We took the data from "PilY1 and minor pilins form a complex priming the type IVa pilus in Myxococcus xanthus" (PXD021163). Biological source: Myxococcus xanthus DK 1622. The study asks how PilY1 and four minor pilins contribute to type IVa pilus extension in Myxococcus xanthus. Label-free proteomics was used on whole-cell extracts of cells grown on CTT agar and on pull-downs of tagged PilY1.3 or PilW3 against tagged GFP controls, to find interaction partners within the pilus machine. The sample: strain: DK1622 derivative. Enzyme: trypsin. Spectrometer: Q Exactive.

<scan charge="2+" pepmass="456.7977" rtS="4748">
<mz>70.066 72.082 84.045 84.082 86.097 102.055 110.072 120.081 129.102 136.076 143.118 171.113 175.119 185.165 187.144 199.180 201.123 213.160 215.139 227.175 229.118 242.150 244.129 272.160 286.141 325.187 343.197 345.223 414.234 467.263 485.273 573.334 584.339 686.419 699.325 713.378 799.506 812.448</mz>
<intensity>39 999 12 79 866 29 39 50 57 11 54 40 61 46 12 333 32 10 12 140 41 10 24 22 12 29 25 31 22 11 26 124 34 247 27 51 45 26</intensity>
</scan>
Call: LLLDLGLR (almost certain, 99%)
Modified residues: none
Formula: C42H77N11O11
Monoisotopic mass: 911.5804 Da
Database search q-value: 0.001
Source protein: SNF2/helicase domain protein (MXAN_5351, Q1D1H2)
Position in protein: 437-444
Order not fixed by the main ion series: D4-L5, G6-L7
Explained peaks:
- 86.097: imm L/I
- 143.118: internal LG-CO
- 171.113: internal LG
- 175.119: y1
- 199.180: a2
- 201.123: internal LD-CO
- 227.175: b2
- 229.118: internal LD
- 286.141: internal DLG
- 345.223: y3
- 573.334: y5
- 686.419: y6
- 799.506: y7